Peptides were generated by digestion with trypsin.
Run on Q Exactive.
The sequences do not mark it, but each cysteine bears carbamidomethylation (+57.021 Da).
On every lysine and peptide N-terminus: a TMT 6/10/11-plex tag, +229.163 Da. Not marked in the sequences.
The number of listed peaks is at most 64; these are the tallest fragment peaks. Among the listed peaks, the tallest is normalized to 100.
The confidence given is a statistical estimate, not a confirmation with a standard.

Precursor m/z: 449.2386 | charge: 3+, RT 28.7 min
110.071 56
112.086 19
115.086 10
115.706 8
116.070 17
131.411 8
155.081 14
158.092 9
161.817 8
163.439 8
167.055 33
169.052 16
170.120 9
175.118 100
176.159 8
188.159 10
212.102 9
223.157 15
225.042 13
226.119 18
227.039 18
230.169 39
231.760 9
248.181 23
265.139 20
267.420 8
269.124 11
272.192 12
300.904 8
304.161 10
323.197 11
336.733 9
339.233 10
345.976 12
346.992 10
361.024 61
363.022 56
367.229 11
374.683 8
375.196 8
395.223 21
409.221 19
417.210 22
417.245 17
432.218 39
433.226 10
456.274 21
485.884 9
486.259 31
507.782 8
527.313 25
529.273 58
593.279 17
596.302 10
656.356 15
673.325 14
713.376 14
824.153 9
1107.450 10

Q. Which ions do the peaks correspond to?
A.
  175.12 y1 +R
  304.16 y2 +E
  375.20 y3 +A
  432.22 y4 +G
  529.27 y5 +P
  265.14 y5^2+
  673.33 y7 +GS
  409.22 b6^2+
  486.26 b8^2+ +PG
  158.09 y1-17
  456.27 b2-17
  527.31 b3-17
  656.36 b4-17
  713.38 b5-17
  226.12 int(PGA)
  112.09 immonium R-17
  230.17 tag ion

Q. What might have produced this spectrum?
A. RSAEGSPGAER, probability 0.99

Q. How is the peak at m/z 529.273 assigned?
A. Ion y5 is the peak at m/z 529.273: the last 5 residues (PGAER), charge 1+.

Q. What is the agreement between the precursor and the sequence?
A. The deviation from the calculated m/z of 449.2389 is -0.7 ppm.

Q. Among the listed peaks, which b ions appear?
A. b6 and b8.

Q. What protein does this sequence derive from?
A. A-kinase anchor protein 5 (AKAP5, P24588), residues 17 to 27.